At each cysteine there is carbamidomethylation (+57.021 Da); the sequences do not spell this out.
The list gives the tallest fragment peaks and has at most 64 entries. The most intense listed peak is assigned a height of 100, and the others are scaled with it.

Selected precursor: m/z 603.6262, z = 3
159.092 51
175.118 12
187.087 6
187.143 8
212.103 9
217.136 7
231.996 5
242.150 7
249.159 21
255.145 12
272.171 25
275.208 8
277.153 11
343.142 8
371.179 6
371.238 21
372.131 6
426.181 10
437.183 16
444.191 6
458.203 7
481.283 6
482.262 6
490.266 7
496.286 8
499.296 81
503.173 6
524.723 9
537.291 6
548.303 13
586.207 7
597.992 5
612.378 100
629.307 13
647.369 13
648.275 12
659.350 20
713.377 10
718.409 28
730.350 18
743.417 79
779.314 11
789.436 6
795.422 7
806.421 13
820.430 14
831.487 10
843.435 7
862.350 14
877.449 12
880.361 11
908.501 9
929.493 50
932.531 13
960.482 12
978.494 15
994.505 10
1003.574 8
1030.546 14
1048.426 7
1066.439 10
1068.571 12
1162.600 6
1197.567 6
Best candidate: IYCPNMTWMIQVPR [99%]
Chemical formula: C81H125N21O20S3 | Calculated mass: 1807.8572 Da | Error: -0.2 ppm | Intensity explained: 64% | Bond coverage: 11 of 13 | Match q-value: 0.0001 | Source protein: AMP deaminase 1 (Ampd1, Q3V1D3) | Stretches of unproven order: I1-Y2, P4-N5
Fragment annotation: 612.378 [y5], 499.296 [y4], 743.417 [y6], 159.092 [W immonium], 929.493 [y7], 272.171 [y2], 249.159 [a2], 371.238 [y3], 437.183 [b3], 862.350 [b7-18], 1030.546 [y8], 629.307 [y10-18^2+], 175.118 [y1], 255.145 [y2-17], 648.275 [b5], 277.153 [b2], 779.314 [b6], 880.361 [b7], 1066.439 [b8], 212.103 [internal PN], 343.142 [internal PNM], 242.150 [internal IQ], 1048.426 [b8-18], 444.191 [internal PNMT], 372.131 [internal CPN], 482.262 [y4-17], 481.283 [y4-18], 503.173 [internal CPNM]

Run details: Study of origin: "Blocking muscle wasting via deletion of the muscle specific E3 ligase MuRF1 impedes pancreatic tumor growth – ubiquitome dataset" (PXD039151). Source organism: Mus musculus. The study asks whether the muscle-specific E3 ubiquitin ligase MuRF1 is required for muscle wasting caused by pancreatic cancer. Wild-type and MuRF1 knockout mice received orthotopic KPC pancreatic tumor cells or saline (sham), and tibialis anterior muscles were collected over tumor progression. This dataset covers the ubiquitinome, measured on pooled muscle samples per group. Sample conditions: material: tibialis anterior muscle (pooled); extract: diGly (K-ε-GG) ubiquitin remnant peptide enrichment. Enzymatic digestion was performed using trypsin. The instrument in this experiment was Orbitrap Fusion Lumos; ions were fragmented by HCD.